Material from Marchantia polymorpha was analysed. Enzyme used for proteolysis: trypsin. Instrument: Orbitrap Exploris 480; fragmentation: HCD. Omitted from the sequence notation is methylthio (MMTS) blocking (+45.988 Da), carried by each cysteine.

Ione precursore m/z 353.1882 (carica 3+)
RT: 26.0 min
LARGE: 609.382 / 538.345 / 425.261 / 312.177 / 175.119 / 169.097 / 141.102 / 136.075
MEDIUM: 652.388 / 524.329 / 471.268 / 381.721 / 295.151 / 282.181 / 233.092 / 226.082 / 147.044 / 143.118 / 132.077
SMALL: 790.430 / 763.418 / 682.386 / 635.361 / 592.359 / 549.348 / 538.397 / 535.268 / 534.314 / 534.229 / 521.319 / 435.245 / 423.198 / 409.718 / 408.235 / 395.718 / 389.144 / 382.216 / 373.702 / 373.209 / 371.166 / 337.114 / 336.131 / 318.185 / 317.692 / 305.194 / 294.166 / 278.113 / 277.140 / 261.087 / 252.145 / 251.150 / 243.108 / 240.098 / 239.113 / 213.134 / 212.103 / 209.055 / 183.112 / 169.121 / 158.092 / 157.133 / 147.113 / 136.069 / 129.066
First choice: YNQQVIHR [0.99]
Modified residues: none; Calculated monoisotopic mass: 1056.5465 Da; Bonds covered: 6 of 7; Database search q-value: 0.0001; Measured neutral mass: 1056.543 Da; Residues whose order the peaks leave open: Y1-N2
Interpreted peaks:
175.12,y1
312.18,y2
425.26,y3
213.13,y3 2+
524.33,y4
652.39,y5
278.11,b2
534.23,b4
158.09,y1-NH3
294.17,y2-H2O
295.15,y2-NH3
408.24,y3-NH3
635.36,y5-NH3
318.19,y5-NH3 2+
763.42,y6-NH3
382.22,y6-NH3 2+
261.09,b2-NH3
389.14,b3-NH3
243.11,internal NQ
251.15,internal IH
371.17,internal NQQ
136.08,immonium Y